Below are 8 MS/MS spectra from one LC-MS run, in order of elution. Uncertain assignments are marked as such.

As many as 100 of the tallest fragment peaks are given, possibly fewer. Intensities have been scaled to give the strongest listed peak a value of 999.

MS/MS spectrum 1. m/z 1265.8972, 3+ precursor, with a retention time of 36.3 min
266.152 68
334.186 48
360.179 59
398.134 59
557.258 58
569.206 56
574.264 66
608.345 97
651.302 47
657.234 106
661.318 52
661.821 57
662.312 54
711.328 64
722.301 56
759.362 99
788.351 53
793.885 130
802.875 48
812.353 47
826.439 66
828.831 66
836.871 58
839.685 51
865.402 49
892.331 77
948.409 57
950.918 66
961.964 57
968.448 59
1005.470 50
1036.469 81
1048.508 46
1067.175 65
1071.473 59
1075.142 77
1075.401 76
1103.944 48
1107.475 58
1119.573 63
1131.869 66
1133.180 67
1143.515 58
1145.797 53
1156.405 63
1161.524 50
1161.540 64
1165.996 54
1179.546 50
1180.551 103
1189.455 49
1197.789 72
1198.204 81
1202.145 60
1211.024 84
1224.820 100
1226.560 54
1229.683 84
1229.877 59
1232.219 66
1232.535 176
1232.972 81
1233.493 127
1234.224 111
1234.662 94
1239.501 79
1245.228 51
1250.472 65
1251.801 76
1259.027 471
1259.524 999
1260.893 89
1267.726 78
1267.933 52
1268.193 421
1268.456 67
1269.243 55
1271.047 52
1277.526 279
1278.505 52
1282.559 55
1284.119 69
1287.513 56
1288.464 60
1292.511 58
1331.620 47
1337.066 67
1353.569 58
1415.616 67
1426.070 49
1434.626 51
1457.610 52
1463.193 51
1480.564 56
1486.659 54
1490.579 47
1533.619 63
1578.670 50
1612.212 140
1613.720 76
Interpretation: AGQGTSAPPEAS[+79.9663]PTAAPESSTSFPPAPTSGM[+15.9949]SHPPPAAR (prob. 55%)
Peak annotations: 608.345: y(6) | 661.318: y(13)^2 | 793.885: y(16)^2 +PPA | 1048.508: y(21)^2 | 1161.540: y(23)^2 +PE | 1331.620: y(27)^2 | 1612.212: y(32)^2 | 1036.469: b(12)-98 | 1457.610: b(16)-17 | 661.821: y(13)^2 M+1

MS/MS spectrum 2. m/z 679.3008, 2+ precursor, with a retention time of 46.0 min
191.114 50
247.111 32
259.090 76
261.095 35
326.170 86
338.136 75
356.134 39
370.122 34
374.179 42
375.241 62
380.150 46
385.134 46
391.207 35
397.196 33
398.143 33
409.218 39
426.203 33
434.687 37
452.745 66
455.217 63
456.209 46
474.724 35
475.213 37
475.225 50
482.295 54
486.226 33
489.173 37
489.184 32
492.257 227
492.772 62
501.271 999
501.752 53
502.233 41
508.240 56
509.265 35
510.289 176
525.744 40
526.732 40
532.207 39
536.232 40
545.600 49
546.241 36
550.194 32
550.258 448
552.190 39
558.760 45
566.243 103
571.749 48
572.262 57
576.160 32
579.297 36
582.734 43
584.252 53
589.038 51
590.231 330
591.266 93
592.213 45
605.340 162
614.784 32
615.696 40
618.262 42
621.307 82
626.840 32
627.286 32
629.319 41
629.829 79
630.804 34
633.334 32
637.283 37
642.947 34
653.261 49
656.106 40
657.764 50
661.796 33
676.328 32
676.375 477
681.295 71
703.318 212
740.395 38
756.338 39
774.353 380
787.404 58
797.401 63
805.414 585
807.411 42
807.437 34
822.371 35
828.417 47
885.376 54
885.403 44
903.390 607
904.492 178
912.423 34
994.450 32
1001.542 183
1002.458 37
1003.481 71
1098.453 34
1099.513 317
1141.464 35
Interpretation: EEPVEALTFS[+79.9663]R (prob. 75%); else EEPVEALT[+79.9663]FSR (prob. 25%)
Positional isomers that this scan does not fully resolve.
Peak annotations for the leading candidate: 489.184: y(3) +FS[+79.9663]R | 590.231: y(4) +T | 703.318: y(5) +L | 774.353: y(6) +A | 903.390: y(7) +E | 1002.458: y(8) +V | 1099.513: y(9) +P | 550.258: y(9)^2 | 614.784: y(10)^2 +E | 259.090: b(2) +EE | 455.217: b(4) +PV | 584.252: b(5) +E | 391.207: y(3)-98 | 492.257: y(4)-98 | 605.340: y(5)-98 | 676.375: y(6)-98 | 756.338: y(6)-18 | 805.414: y(7)-98 | 885.376: y(7)-18 | 904.492: y(8)-98 | 452.745: y(8)-98^2 | 1001.542: y(9)-98 | 501.271: y(9)-98^2 | 338.136: b(3)-18 | 566.243: b(5)-18 | 637.283: b(6)-18 | 326.170: internal EPV | 510.289: internal PVEAL

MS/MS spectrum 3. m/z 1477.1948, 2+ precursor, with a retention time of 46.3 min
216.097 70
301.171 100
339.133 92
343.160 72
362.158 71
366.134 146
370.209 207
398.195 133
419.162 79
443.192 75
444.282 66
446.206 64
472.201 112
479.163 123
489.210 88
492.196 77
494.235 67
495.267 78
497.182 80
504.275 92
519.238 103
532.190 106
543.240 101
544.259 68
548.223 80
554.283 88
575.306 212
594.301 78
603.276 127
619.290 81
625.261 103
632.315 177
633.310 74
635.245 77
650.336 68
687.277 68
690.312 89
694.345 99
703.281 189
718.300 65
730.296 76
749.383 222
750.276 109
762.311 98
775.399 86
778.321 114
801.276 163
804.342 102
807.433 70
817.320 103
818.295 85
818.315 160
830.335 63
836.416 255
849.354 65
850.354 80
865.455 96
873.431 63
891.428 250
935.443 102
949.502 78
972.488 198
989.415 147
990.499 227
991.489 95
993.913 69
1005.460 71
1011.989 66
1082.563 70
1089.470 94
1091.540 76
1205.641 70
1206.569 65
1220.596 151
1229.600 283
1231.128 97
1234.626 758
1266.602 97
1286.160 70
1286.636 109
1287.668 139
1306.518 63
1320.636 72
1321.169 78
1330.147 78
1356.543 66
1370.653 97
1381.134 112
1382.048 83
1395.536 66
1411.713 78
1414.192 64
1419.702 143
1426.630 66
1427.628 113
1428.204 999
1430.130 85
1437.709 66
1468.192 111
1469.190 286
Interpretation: SQS[+79.9663]LPHSATVTLGGTSDPSTLSSSALSER (prob. 50%); else S[+79.9663]QSLPHSATVTLGGTSDPSTLSSSALSER (prob. 45%)
Positional isomers that this scan does not fully resolve.
Peak annotations for the leading candidate: 504.275: y(4) | 575.306: y(5) +A | 749.383: y(7) +SS | 836.416: y(8) +S | 949.502: y(9) +L | 1234.626: y(12) +PST | 1229.600: y(25)^2 | 1286.160: y(26)^2 +L | 216.097: b(2) +SQ | 730.296: b(6) | 817.320: b(7) +S | 989.415: b(9) +AT | 1220.596: y(25)-18^2 | 1320.636: y(27)-98^2 | 632.315: b(6)-98 | 891.428: b(9)-98 | 990.499: b(10)-98 | 1091.540: b(11)-98 | 1419.702: b(15)-98 | 1381.134: b(28)-18^2 | 1428.204: prec-98^2 | 1468.192: prec-18^2 | 494.235: internal PHSAT

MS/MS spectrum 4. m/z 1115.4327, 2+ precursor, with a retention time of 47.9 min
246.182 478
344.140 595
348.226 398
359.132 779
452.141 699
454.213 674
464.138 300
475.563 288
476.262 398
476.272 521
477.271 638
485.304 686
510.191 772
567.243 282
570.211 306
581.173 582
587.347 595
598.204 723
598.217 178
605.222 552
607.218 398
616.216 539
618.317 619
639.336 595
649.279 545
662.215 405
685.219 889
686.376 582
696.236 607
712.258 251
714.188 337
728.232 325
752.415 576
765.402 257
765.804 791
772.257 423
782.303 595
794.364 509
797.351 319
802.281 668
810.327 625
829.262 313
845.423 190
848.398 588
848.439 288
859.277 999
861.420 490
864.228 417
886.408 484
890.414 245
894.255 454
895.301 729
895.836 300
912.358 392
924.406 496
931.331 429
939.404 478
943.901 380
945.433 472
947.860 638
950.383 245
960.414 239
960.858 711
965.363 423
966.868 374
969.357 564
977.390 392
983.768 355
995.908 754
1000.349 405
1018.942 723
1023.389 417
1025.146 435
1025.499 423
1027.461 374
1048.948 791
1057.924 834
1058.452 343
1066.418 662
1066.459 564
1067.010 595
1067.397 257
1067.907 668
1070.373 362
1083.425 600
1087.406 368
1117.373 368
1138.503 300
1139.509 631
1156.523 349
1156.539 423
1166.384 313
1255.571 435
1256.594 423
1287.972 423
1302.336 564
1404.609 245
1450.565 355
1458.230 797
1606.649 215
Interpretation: DSSS[+79.9663]QENM[+15.9949]VEDC[+57.0215]LYETVK (prob. 45%); else DSS[+79.9663]SQENM[+15.9949]VEDC[+57.0215]LYETVK (prob. 20%); else DS[+79.9663]SSQENM[+15.9949]VEDC[+57.0215]LYETVK (prob. 20%)
Positional isomers that this scan does not fully resolve.
Peak annotations for the leading candidate: 246.182: y(2) +VK | 476.272: y(4) +ET | 639.336: y(5) +Y | 752.415: y(6) +L | 1027.461: y(8) +DC[+57.0215] | 1156.523: y(9) +E | 1255.571: y(10) +V | 1057.924: y(17)^2 | 714.188: b(6) | 1138.503: y(9)-18 | 1139.509: y(9)-17 | 616.216: b(6)-98 | 1066.459: prec-98^2

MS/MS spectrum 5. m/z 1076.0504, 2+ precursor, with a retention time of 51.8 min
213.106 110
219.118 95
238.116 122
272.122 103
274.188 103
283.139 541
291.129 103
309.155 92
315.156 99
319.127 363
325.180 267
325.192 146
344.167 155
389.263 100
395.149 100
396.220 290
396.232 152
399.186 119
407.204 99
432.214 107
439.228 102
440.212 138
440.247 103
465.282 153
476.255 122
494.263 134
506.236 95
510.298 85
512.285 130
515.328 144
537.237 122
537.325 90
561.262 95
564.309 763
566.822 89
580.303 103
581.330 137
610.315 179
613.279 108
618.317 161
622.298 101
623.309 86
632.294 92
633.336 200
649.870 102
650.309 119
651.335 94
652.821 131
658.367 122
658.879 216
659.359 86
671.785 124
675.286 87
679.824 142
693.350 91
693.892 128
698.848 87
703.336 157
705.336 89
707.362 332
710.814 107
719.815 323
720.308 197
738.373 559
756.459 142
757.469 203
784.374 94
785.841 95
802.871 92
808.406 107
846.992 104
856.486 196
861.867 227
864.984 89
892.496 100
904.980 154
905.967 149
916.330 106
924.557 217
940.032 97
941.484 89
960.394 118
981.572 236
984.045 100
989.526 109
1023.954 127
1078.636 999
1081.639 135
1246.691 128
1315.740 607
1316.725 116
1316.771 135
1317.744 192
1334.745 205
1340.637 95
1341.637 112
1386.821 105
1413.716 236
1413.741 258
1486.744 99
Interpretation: SSPAPNLAPAS[+79.9663]PGPAQLQLVR (prob. 99%)
Peak annotations: 274.188: y(2) +VR | 515.328: y(4) +QL | 756.459: y(6) +QL | 924.557: y(8) +PA | 981.572: y(9) +G | 1078.636: y(10) +P | 623.309: y(11)^2 +S[+79.9663] | 1413.716: y(13) +PA | 707.362: y(13)^2 | 904.980: y(17)^2 | 272.122: b(3) +SSP | 440.212: b(5) +AP | 738.373: b(8) +NLA | 1315.740: y(13)-98 | 658.367: y(13)-98^2 | 698.848: y(13)-17^2 | 693.892: y(14)-98^2 | 940.032: y(19)-98^2 | 650.309: b(7)-17 | 283.139: internal APN | 396.220: internal APNL | 564.309: internal PAPNLA

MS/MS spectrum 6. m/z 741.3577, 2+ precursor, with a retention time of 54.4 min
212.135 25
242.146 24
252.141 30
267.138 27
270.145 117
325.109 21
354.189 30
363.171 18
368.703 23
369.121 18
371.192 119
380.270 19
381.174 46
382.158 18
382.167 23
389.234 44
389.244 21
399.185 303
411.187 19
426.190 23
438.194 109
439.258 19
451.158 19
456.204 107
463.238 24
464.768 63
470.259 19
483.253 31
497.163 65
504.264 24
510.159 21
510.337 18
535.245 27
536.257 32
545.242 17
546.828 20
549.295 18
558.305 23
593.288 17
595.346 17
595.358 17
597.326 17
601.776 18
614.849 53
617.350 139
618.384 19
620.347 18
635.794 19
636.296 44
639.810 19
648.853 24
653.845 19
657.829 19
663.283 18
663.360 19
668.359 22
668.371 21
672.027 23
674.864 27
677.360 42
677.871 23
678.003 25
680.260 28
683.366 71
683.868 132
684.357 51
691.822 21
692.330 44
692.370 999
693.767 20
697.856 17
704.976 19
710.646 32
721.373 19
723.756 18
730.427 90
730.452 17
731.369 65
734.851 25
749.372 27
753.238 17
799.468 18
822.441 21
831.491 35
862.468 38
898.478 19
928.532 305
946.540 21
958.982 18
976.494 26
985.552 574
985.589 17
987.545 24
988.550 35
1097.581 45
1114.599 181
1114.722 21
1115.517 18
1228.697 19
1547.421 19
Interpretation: SS[+79.9663]LEGPTILDIEK (prob. 75%); else S[+79.9663]SLEGPTILDIEK (prob. 25%)
Positional isomers that this scan does not fully resolve.
Peak annotations for the leading candidate: 389.244: y(3) +IEK | 504.264: y(4) +D | 617.350: y(5) +L | 730.427: y(6) +I | 831.491: y(7) +T | 928.532: y(8) +P | 464.768: y(8)^2 | 985.552: y(9) +G | 1114.599: y(10) +E | 497.163: b(4) | 1097.581: y(10)-17 | 549.295: y(10)-17^2 | 648.853: y(12)-98^2 | 270.145: b(3)-98 | 399.185: b(4)-98 | 456.204: b(5)-98 | 692.370: prec-98^2

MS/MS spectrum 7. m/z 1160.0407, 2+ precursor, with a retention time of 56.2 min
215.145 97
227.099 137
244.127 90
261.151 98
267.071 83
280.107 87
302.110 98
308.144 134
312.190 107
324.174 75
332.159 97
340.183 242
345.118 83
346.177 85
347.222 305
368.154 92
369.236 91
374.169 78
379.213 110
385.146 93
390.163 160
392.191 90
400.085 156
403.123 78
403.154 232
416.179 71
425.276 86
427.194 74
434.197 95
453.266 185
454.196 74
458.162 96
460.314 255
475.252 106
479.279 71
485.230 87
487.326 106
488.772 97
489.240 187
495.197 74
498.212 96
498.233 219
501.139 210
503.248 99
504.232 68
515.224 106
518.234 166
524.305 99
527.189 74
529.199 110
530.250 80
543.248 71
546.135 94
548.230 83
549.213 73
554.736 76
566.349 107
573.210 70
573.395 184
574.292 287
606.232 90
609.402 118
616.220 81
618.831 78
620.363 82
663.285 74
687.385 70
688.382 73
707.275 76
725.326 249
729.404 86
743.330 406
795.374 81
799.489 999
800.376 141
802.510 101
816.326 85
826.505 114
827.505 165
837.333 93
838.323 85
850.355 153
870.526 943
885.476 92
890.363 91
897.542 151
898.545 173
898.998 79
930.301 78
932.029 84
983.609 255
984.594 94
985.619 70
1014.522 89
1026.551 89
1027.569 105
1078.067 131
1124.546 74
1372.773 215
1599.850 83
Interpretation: T[+79.9663]WTFC[+57.0215]GTPEYVAPEIILNK (prob. 55%); else TWTFC[+57.0215]GT[+79.9663]PEYVAPEIILNK (prob. 20%); else TWTFC[+57.0215]GTPEY[+79.9663]VAPEIILNK (prob. 5%); else TWT[+79.9663]FC[+57.0215]GTPEYVAPEIILNK (prob. 5%)
Positional isomers that this scan does not fully resolve.
Peak annotations for the leading candidate: 487.326: y(4) | 826.505: y(7) +PEI | 897.542: y(8) +A | 616.220: b(4) | 244.127: y(2)-17 | 898.545: y(8) M+1

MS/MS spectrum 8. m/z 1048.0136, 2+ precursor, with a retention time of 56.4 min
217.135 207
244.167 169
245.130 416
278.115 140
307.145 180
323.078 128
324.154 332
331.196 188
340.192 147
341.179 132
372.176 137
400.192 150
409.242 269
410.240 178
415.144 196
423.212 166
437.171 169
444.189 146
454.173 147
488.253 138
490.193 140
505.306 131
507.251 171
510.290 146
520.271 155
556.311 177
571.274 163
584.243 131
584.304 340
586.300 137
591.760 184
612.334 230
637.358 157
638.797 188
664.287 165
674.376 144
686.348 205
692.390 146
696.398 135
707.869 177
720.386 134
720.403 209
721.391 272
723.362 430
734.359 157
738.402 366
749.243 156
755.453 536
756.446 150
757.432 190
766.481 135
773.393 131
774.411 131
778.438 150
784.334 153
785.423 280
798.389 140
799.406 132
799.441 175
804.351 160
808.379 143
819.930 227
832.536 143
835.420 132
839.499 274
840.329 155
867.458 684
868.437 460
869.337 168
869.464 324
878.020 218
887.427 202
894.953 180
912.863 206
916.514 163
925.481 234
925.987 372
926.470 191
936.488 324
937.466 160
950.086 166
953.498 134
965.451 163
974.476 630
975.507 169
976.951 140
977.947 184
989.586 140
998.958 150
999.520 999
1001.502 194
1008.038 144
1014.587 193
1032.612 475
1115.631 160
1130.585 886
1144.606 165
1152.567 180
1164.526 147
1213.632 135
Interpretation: FPPEITVT[+79.9663]PPT[+79.9663]PTLLSPK (prob. 45%); else FPPEIT[+79.9663]VTPPT[+79.9663]PTLLSPK (prob. 35%); else FPPEITVT[+79.9663]PPTPTLLS[+79.9663]PK (prob. 5%); else FPPEIT[+79.9663]VTPPTPTLLS[+79.9663]PK (prob. 5%)
Positional isomers that this scan does not fully resolve.
Peak annotations for the leading candidate: 244.167: y(2) +PK | 331.196: y(3) +S | 755.453: y(7) | 936.488: y(8) +T[+79.9663] | 1130.585: y(10) +PP | 974.476: y(17)^2 | 245.130: b(2) +FP | 584.304: b(5) +PEI | 965.451: b(8) +TVT[+79.9663] | 1032.612: y(10)-98 | 1213.632: y(11)-98 | 868.437: y(15)-18^2 | 925.481: y(17)-98^2 | 867.458: b(8)-98 | 217.135: a(2) | 556.311: a(5) | 324.154: internal PPE | 637.358: internal PPEITV | 925.987: y(17)-98^2 M+1

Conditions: The biological source of the sample is Homo sapiens. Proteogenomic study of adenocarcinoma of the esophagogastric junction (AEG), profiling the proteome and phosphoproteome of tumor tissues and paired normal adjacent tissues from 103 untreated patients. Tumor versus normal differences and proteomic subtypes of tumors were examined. Digested with trypsin. The mass spectrometer was autoflex.